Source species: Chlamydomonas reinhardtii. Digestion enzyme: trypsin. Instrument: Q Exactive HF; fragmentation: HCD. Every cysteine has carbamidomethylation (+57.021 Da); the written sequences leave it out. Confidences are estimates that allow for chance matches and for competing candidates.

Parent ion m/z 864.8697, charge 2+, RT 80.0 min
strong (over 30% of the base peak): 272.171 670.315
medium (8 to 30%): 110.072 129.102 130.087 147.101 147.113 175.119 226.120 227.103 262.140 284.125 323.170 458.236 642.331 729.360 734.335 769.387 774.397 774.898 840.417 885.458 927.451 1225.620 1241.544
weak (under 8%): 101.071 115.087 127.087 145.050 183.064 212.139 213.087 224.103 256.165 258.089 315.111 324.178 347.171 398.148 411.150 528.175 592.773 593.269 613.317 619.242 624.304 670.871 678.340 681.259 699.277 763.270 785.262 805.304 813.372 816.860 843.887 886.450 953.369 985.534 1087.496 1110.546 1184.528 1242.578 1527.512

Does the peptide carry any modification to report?
The answer is no.

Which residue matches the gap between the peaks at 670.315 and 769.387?
Gap 99.072: valine (V), residue mass 99.068.

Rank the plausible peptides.
CTPEGPCSAVPDGEPR
Certainty: 99%

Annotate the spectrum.
y6 at 670.315 | y2 at 272.171 | y4 at 458.236 | y7 at 769.387 | internal PEG at 284.125 | y9 at 927.451 | y14(2+) at 734.335 | y1 at 175.119 | y12 at 1241.544 | y8 at 840.417 | y11 at 1184.528 | y10 at 1087.496 | internal GPC at 315.111 | y11(2+) at 592.773